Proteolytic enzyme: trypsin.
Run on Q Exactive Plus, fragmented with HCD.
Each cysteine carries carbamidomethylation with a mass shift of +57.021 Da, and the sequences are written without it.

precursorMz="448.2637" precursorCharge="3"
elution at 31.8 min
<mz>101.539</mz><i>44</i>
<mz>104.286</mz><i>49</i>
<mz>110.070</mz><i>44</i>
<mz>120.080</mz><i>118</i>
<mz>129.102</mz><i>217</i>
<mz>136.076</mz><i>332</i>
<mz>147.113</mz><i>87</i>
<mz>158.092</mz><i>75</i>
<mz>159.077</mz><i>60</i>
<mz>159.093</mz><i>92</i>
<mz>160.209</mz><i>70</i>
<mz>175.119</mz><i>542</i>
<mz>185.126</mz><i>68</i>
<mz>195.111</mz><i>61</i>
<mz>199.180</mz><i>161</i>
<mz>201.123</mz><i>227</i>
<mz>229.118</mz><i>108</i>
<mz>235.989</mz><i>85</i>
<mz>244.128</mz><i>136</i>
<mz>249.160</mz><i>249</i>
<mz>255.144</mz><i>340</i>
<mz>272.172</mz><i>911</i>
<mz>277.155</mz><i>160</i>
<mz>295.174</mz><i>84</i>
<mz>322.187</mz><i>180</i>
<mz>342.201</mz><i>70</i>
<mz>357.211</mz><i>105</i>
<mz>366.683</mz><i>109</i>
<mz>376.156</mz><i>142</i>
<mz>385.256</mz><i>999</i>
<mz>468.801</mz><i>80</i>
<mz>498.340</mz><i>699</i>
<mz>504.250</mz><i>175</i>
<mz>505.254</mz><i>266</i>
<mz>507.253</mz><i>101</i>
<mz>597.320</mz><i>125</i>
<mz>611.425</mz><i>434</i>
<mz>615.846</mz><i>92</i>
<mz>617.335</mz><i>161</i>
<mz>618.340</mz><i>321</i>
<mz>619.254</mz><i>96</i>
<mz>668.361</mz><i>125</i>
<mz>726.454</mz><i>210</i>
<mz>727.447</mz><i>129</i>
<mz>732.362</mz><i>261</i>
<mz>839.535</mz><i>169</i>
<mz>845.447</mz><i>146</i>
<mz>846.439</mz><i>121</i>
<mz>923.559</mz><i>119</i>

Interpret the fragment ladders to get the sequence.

With a charge of 3+, the precursor at m/z 448.2637 amounts to 1341.769 Da as a neutral molecule.

The y series goes from the C-terminus, and its starting value is water plus a proton (19.018):
y1 175.119: +156.101 = R
y2 272.172: +97.053 = P
y3 385.256: +113.084 = L/I
y4 498.340: +113.084 = L/I
y5 611.425: +113.085 = L/I
y6 726.454: +115.029 = D
y7 839.535: +113.081 = L/I
Remainder from the last y ion to MH+: 503.24 = an open gap

b series from the N-terminal end, starting value H+ (1.007):
b2 229.118: +228.111 = a gap that may be D + L/I, or E + V, or M + P (this step gives no order)
b3 357.211: +128.093 = K
b4 504.250: +147.039 = M(+15.99)
b5 617.335: +113.085 = L/I
b6 732.362: +115.027 = D
b7 845.447: +113.085 = L/I

That gives [gap 228.111]KM(+15.99)LDLLLPR; these steps do not settle the rest. Mass does not tell L from I, so L stands for either.

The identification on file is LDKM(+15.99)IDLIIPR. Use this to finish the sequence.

LD weighs 228.111, for the gap of 228.111.
Whole peptide: calculated 1341.769 Da, measured 1341.769.

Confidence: secure
Fragment annotation: 158.092 y1-NH3, 175.119 y1, 201.123 a2, 229.118 b2, 244.128 internal-DK, 255.144 y2-NH3, 272.172 y2, 342.201 internal-IDL, 357.211 b3, 366.683 b6²⁺, 376.156 internal-M(+15.99)ID, 385.256 y3, 498.340 y4, 504.250 b4, 611.425 y5, 617.335 b5, 668.361 b6-CH4SO, 726.454 y6, 732.362 b6, 839.535 y7, 845.447 b7